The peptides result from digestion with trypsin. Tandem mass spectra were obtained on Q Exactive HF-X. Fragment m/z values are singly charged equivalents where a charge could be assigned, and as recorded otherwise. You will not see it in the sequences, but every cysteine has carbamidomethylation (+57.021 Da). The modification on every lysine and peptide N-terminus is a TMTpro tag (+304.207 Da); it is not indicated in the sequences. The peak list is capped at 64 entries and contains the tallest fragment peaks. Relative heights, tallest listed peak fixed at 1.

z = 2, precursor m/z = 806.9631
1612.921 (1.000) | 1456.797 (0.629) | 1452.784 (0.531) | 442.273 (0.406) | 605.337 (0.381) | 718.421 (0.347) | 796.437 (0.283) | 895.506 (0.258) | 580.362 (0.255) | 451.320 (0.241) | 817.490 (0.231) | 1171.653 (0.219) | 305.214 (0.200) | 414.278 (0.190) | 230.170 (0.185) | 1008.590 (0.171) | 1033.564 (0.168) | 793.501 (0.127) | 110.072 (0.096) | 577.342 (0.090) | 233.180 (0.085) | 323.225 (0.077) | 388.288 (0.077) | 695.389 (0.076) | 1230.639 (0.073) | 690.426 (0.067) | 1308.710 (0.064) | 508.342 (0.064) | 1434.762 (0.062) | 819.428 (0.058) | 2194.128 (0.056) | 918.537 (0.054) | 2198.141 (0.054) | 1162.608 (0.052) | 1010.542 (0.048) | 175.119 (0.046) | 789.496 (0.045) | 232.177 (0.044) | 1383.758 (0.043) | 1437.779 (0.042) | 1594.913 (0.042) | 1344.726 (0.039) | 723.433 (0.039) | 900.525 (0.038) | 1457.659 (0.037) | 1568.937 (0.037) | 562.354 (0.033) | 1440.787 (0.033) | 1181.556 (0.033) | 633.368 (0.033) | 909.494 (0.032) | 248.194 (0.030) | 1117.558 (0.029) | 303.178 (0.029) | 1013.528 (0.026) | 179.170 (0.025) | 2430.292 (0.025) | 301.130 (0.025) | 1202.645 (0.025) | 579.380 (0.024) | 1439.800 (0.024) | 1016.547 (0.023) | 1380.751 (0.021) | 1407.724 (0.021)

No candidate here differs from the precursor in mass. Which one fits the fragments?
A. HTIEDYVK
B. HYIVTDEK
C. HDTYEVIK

Pick B, HYIVTDEK.

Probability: 99%
Fragment assignments: {"y1": 451.32, "y2": 580.36, "y3": 695.39, "y4": 796.44, "y5": 895.51, "y6": 1008.59, "y7": 1171.65, "b1": 442.27, "b2": 605.34, "b3": 718.42, "b4": 817.49, "b5": 918.54, "b6": 1033.56, "b7": 1162.61, "y2-H2O": 562.35, "b5-H2O": 900.53, "a1": 414.28, "a2": 577.34, "a3": 690.43, "a4": 789.50, "precursor": 1612.92, "immonium H": 110.07, "cleaved tag": 305.21}